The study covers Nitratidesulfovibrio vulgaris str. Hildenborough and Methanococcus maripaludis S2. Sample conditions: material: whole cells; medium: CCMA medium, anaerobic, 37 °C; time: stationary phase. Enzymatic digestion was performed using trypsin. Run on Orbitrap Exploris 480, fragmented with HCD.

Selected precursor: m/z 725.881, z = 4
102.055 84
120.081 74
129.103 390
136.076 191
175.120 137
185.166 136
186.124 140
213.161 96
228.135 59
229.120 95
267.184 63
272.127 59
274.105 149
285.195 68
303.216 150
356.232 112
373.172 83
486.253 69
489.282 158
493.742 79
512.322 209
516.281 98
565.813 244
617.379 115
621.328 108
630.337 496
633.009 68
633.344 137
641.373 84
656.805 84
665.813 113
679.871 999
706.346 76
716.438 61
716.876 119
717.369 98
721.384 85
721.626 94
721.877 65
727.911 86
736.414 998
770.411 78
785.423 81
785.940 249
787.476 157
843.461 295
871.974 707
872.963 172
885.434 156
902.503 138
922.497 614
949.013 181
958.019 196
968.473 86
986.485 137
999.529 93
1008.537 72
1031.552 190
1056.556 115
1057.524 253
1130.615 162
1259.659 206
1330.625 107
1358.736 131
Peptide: GKVAGVEEDTATGDVIVEVEDAVKGEKR
Certainty: 0.99
PTMs: none; Chemical formula: C122H206N34O47; Bonds covered: 24 of 27; Protein's organism: Nitratidesulfovibrio vulgaris
What each peak is:
immonium E	102.055
y1	175.120
int(VI-CO)	185.166
b2	186.124
int(VI)	213.161
int(VAG)	228.135
int(VE)	229.120
b3-H2O	267.184
int(GDV)	272.127
int(TGD)	274.105
b3	285.195
y2	303.216
b4	356.232
int(TGDV)	373.172
y4	489.282
b10^2	493.742
b6	512.322
y9^2	516.281
y10^2	565.813
y5	617.379
y11-H2O^2	621.328
y11^2	630.337
b7	641.373
b14-H2O^2	656.805
b14^2	665.813
y12^2	679.871
b15-H2O^2	706.346
y6	716.438
precursor-H2O^4	721.384
precursor-NH3^4	721.626
precursor-NH3^4 13C	721.877
y13-NH3^2	727.911
y13^2	736.414
b8	770.411
y14^2	785.940
y7	787.476
y15^2	843.461
y16^2	871.974
b9	885.434
y8	902.503
y17^2	922.497
y18-H2O^2	949.013
y18^2	958.019
b10-H2O	968.473
b10	986.485
y19-H2O^2	999.529
y19^2	1008.537
y9	1031.552
b11	1057.524
y10	1130.615
y11	1259.659
b14	1330.625
y12	1358.736